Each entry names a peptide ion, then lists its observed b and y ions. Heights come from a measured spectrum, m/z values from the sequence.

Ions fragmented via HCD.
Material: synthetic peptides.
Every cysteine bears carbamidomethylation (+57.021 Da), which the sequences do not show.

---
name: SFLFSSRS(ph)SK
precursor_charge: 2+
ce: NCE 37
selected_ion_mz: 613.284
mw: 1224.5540
MZ: [235.108, 348.192, 731.308, 878.377, 147.113, 991.461, 234.145, 496.234, 644.276, 495.260]
int: [100, 20, 14, 13, 11, 6, 5, 3, 3, 2]
annotation: ["b(2)", "b(3)", "y(6)", "y(7)", "y(1)", "y(8)", "y(2)", "y(8)^2+", "y(5)", "b(4)"]

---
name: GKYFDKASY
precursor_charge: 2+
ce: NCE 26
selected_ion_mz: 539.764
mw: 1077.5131
MZ: [893.404, 186.124, 730.341, 269.113, 349.187, 583.272, 182.081, 810.414, 449.227, 897.446, 468.245, 511.253, 611.282, 496.255, 739.377, 340.150, 405.711, 447.206]
int: [100, 65, 44, 17, 17, 16, 14, 14, 13, 13, 10, 7, 7, 6, 5, 2, 2, 2]
annotation: ["y(7)", "b(2)", "y(6)", "y(2)", "b(3)", "y(5)", "y(1)", "b(7)", "b(8)^2+", "b(8)", "y(4)", "y(8)^2+", "b(5)", "b(4)", "b(6)", "y(3)", "b(7)^2+", "y(7)^2+"]

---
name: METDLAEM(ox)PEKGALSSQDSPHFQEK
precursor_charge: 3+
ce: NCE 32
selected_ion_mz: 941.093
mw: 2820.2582
MZ: [261.090, 942.958, 785.394, 872.426, 1289.576, 551.282, 477.165, 987.453, 1116.516, 1281.095, 1202.544, 688.341, 829.910, 1016.476, 147.113, 362.138, 1080.997, 1530.718, 1173.057, 661.286, 937.364, 590.249, 404.214, 1115.512, 393.201]
int: [100, 66, 65, 60, 50, 45, 44, 41, 41, 31, 28, 24, 23, 23, 21, 21, 19, 19, 18, 16, 16, 15, 14, 14, 13]
annotation: ["b(2)", "y(17)^2+", "y(6)", "y(7)", "y(11)", "y(4)", "b(4)", "y(8)", "y(20)^2+", "y(23)^2+", "y(10)", "y(5)", "y(15)^2+", "y(18)^2+", "y(1)", "b(3)", "y(19)^2+", "y(14)", "y(21)^2+", "b(6)", "b(8)", "b(5)", "y(3)", "y(9)", "y(6)^2+"]

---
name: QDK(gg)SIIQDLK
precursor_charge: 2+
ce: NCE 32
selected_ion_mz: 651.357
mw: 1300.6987
MZ: [816.483, 260.197, 616.366, 503.282, 147.113, 729.451, 375.224, 244.093, 1058.620, 529.814, 1173.647, 799.431, 587.327, 686.347, 1042.516, 573.263, 927.489, 1155.600]
int: [100, 99, 97, 66, 55, 46, 45, 20, 15, 12, 11, 9, 5, 5, 4, 2, 2, 2]
annotation: ["y(7)", "y(2)", "y(5)", "y(4)", "y(1)", "y(6)", "y(3)", "b(2)", "y(8)", "y(8)^2+", "y(9)", "b(6)", "y(9)^2+", "b(5)", "b(8)", "b(4)", "b(7)", "b(9)"]

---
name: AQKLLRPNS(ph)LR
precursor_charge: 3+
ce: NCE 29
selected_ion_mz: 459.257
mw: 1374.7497
MZ: [588.834, 200.103, 524.787, 288.203, 175.119, 468.245, 666.297, 441.282, 355.737]
int: [100, 84, 71, 68, 37, 30, 13, 8, 7]
annotation: ["y(9)^2+", "b(2)", "y(8)^2+", "y(2)", "y(1)", "y(7)^2+", "y(5)", "b(4)", "b(6)^2+"]

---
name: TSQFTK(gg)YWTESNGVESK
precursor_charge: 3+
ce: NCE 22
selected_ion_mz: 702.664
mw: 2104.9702
MZ: [950.443, 849.395, 720.352, 895.423, 821.889, 959.453, 970.463, 189.087, 1136.522, 771.365, 565.262, 633.320, 822.868, 568.765, 464.214, 578.775, 519.277, 629.299, 317.146, 234.145, 1156.542, 475.725, 650.296, 807.400, 363.187, 147.113, 1299.585]
int: [100, 54, 53, 42, 37, 23, 23, 22, 22, 20, 18, 18, 17, 16, 15, 15, 14, 14, 13, 12, 12, 11, 11, 11, 10, 9, 8]
annotation: ["y(9)", "y(8)", "y(7)", "y(14)^2+", "y(13)^2+", "y(15)^2+", "b(7)", "b(2)", "y(10)", "y(12)^2+", "b(5)", "y(6)", "b(13)^2+", "y(10)^2+", "b(4)", "b(8)^2+", "y(5)", "b(9)^2+", "b(3)", "y(2)", "b(8)", "y(9)^2+", "y(11)^2+", "b(6)", "y(3)", "y(1)", "y(11)"]

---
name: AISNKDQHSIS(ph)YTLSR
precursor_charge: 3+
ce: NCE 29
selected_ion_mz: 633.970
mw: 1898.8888
MZ: [858.391, 185.128, 629.325, 491.241, 639.346, 806.344, 757.384, 447.725, 476.283, 572.263, 693.806, 1006.461, 757.854, 175.119, 894.443, 636.293, 375.235, 814.875, 262.151, 272.160, 460.218]
int: [100, 58, 48, 41, 36, 29, 25, 23, 23, 18, 18, 18, 17, 15, 15, 14, 13, 13, 12, 11, 5]
annotation: ["y(14)^2+", "b(2)", "b(6)", "b(9)^2+", "y(5)", "y(6)", "b(7)", "b(8)^2+", "y(4)", "y(9)^2+", "y(11)^2+", "y(8)", "y(12)^2+", "y(1)", "b(8)", "y(10)^2+", "y(3)", "y(13)^2+", "y(2)", "b(3)", "y(7)^2+"]

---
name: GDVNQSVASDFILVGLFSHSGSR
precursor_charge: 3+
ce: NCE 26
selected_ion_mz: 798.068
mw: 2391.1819
MZ: [939.989, 846.939, 896.473, 947.469, 1004.018, 811.420, 1061.040, 1046.538, 272.124, 777.364, 514.226, 386.167, 767.904, 1159.622, 580.315, 601.258, 630.295, 700.326, 710.391, 890.448, 175.119, 474.238]
int: [100, 89, 50, 30, 30, 26, 21, 13, 11, 11, 10, 8, 8, 8, 3, 3, 3, 3, 3, 3, 2, 2]
annotation: ["y(18)^2+", "y(16)^2+", "y(17)^2+", "y(9)", "y(19)^2+", "y(15)^2+", "y(20)^2+", "y(10)", "b(3)", "y(7)", "b(5)", "b(4)", "y(14)^2+", "y(11)", "y(11)^2+", "b(6)", "y(6)", "b(7)", "y(13)^2+", "y(8)", "y(1)", "y(9)^2+"]

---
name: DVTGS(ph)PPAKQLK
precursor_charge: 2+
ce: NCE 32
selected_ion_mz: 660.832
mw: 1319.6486
MZ: [781.493, 215.103, 391.250, 147.113, 684.440, 260.197, 316.150, 553.784, 388.255, 1106.561, 474.749]
int: [100, 44, 44, 33, 27, 15, 15, 15, 10, 10, 9]
annotation: ["y(7)", "b(2)", "y(7)^2+", "y(1)", "y(6)", "y(2)", "b(3)", "y(10)^2+", "y(3)", "y(10)", "y(8)^2+"]

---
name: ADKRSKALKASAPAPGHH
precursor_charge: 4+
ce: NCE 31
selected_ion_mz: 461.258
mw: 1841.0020
MZ: [447.210, 156.077, 614.362, 224.109, 442.261, 308.154, 465.940, 518.247, 698.407, 409.910, 535.327, 615.300, 293.136, 350.157, 499.809, 578.844, 343.701, 435.761, 775.444, 662.888, 187.071, 357.221, 379.219, 386.231, 558.299, 562.985, 757.432, 870.516, 543.296, 686.378]
int: [100, 52, 47, 33, 33, 17, 15, 13, 13, 11, 11, 11, 10, 10, 7, 7, 5, 4, 4, 3, 2, 2, 2, 2, 2, 2, 2, 2, 1, 1]
annotation: ["y(4)", "y(1)", "b(12)^2+", "y(4)^2+", "b(13)^3+", "y(6)^2+", "b(14)^3+", "y(5)", "b(14)^2+", "b(12)^3+", "b(10)^2+", "y(6)", "y(2)", "y(3)", "b(9)^2+", "b(11)^2+", "b(6)^2+", "b(8)^2+", "b(16)^2+", "b(13)^2+", "b(2)", "b(10)^3+", "b(7)^2+", "b(11)^3+", "b(5)", "b(17)^3+", "b(7)", "b(8)", "y(11)^2+", "y(14)^2+"]

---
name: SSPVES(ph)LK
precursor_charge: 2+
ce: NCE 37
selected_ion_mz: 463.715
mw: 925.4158
MZ: [147.113, 175.071, 376.683, 260.197, 655.306, 752.359, 556.238, 427.195, 272.124]
int: [100, 94, 59, 50, 30, 26, 12, 11, 2]
annotation: ["y(1)", "b(2)", "y(6)^2+", "y(2)", "y(5)", "y(6)", "y(4)", "y(3)", "b(3)"]

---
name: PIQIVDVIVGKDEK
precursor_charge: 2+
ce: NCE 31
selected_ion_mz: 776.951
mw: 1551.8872
MZ: [339.203, 1101.615, 1002.547, 1214.699, 576.299, 452.287, 788.451, 211.144, 675.367, 887.520, 1342.758, 671.882, 666.382, 276.155, 765.451, 391.182, 551.355, 147.113, 728.424, 1277.746, 878.535, 977.603]
int: [100, 75, 56, 42, 41, 36, 34, 31, 28, 27, 25, 20, 17, 14, 12, 11, 11, 9, 9, 9, 8, 3]
annotation: ["b(3)", "y(10)", "y(9)", "y(11)", "y(5)", "b(4)", "y(7)", "b(2)", "y(6)", "y(8)", "y(12)", "y(12)^2+", "b(6)", "y(2)", "b(7)", "y(3)", "b(5)", "y(1)", "y(13)^2+", "b(12)", "b(8)", "b(9)"]

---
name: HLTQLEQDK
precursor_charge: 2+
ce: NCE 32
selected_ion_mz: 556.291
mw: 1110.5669
MZ: [251.150, 861.431, 974.515, 147.113, 262.140, 390.198, 480.257, 519.241, 593.341, 632.325, 722.383, 760.384, 965.469, 352.198, 850.442]
int: [100, 84, 31, 29, 15, 15, 12, 11, 11, 11, 10, 10, 8, 5, 5]
annotation: ["b(2)", "y(7)", "y(8)", "y(1)", "y(2)", "y(3)", "b(4)", "y(4)", "b(5)", "y(5)", "b(6)", "y(6)", "b(8)", "b(3)", "b(7)"]